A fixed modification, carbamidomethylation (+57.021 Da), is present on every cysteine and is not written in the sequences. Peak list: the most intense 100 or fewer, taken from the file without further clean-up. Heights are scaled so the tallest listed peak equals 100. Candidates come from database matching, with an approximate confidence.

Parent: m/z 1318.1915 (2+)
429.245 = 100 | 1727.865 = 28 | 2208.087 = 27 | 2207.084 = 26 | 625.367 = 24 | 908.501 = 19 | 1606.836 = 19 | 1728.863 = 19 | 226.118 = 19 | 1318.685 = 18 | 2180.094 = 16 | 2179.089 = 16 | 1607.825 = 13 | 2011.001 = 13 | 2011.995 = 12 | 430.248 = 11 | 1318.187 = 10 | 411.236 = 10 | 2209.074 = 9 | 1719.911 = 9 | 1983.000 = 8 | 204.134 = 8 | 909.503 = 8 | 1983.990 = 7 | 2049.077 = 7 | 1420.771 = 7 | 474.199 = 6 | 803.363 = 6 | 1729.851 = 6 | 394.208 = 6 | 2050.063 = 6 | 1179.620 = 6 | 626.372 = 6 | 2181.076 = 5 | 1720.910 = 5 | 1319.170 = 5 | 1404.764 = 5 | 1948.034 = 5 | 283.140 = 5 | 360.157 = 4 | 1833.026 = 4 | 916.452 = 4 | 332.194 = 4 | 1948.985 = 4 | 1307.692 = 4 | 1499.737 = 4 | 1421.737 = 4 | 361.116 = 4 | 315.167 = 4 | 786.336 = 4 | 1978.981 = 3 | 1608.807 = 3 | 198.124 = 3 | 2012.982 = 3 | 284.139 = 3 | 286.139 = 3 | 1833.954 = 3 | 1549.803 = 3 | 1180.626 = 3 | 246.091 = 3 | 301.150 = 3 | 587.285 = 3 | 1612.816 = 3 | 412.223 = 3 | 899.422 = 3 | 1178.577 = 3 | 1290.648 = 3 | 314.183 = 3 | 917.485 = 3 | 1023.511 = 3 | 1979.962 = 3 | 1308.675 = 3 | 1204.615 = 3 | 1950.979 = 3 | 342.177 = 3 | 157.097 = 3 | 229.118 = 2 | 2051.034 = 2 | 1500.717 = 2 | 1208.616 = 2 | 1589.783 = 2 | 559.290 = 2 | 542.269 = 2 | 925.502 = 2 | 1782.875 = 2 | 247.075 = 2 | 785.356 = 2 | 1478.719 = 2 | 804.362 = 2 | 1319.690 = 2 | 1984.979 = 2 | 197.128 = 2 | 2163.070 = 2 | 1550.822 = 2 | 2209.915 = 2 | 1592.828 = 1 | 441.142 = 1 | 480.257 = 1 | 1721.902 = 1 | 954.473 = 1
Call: IDMNLTDLLGELQRDPWPVPQGK [very high, 99%]
PTMs: none | Molecular formula: C117H187N31O36S | Theoretical neutral mass: 2634.3476 Da | Error: +7.9 ppm | Explained intensity: 79% | Cleavages seen: 18 of 22 | Protein: Protein transport protein Sec23A (SEC23A, Q15436) | Position in protein: 236-258 | Taxon: Homo sapiens | Measured neutral mass: 2634.368 Da
Ions assigned: 197.128 -> internal PV | 198.124 -> internal PQ-28 | 204.134 -> y2 | 226.118 -> internal PQ | 229.118 -> b2 | 246.091 -> internal MN | 247.075 -> internal DM | 283.140 -> internal PQG | 284.139 -> internal PW | 314.183 -> y3-18 | 315.167 -> y3-17 | 332.194 -> y3 | 360.157 -> b3 | 361.116 -> internal DMN | 411.236 -> y4-18 | 412.223 -> y4-17 | 429.245 -> y4 | 430.248 -> y4 isotope | 474.199 -> b4 | 480.257 -> internal PWPV | 559.290 -> a5 | 587.285 -> b5 | 625.367 -> y6 | 626.372 -> y6 isotope | 785.356 -> b7-18 | 786.336 -> b7-17 | 803.363 -> b7 | 804.362 -> b7 isotope | 899.422 -> b8-17 | 908.501 -> y8 | 909.503 -> y8 isotope | 916.452 -> b8 | 1023.511 -> y9 | 1179.620 -> y10 | 1180.626 -> y10 isotope | 1290.648 -> y11-17 | 1307.692 -> y11 | 1318.187 -> p^2+ | 1318.685 -> p^2+ isotope | 1420.771 -> y12 | 1549.803 -> y13 | 1589.783 -> y14-17 | 1606.836 -> y14 | 1612.816 -> b14 | 1719.911 -> y15 | 1720.910 -> y15 isotope | 1721.902 -> y15 2nd isotope | 1727.865 -> b15 | 1728.863 -> b15 isotope | 1833.026 -> y16 | 1948.034 -> y17 | 1983.000 -> a17 | 1983.990 -> a17 isotope | 1984.979 -> a17 2nd isotope | 2011.001 -> b17 | 2011.995 -> b17 isotope | 2012.982 -> b17 2nd isotope | 2049.077 -> y18 | 2050.063 -> y18 isotope | 2207.084 -> b19 | 2208.087 -> b19 isotope | 2209.074 -> b19 2nd isotope

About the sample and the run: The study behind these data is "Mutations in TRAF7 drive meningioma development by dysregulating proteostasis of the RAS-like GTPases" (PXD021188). The analysed material came from Homo sapiens. Tryptic digests of meningeal cells; about 3 µg peptides on an Ultimate 3000 RSLCnano with in-house C18 column and 140 min gradient, coupled to a Q Exactive HF; data-dependent top-16 acquisition, positive mode, HCD. Digestion enzyme: trypsin. The peptides were measured on Q Exactive HF.